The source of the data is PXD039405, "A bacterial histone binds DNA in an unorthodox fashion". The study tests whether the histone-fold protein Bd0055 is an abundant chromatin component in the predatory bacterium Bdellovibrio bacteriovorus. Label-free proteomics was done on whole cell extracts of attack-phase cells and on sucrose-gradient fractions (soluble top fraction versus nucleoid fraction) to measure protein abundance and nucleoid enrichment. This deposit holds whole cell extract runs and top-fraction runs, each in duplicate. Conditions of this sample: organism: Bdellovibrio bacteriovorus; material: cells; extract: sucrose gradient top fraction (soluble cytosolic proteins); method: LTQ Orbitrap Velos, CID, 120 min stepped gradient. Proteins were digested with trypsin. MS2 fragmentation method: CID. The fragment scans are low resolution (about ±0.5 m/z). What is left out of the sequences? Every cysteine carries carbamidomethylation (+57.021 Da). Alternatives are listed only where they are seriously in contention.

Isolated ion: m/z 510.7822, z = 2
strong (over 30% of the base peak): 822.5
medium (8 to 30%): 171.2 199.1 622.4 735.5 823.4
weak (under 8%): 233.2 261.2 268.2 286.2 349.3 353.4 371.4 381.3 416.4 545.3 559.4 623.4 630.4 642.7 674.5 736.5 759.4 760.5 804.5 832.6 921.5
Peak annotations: 349.3: y3; 622.4: y6; 735.5: y7; 822.5: y8; 921.5: y9; 199.1: b2; 286.2: b3; 268.2: b3-H2O; 381.3: b4-H2O; 171.2: a2; 623.4: y6 M+1; 736.5: y7 M+1; 823.4: y8 M+1
Best candidate: VVSIDGTTTK - 99%
PTMs: none
Error: -0.0 ppm
Bond coverage: 5 of 9
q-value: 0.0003
From protein: Carboxyl-terminal protease (ctpA, Q6MRC0)
Organism: Bdellovibrio bacteriovorus
Order taken from the database: D5-T7, T8-K10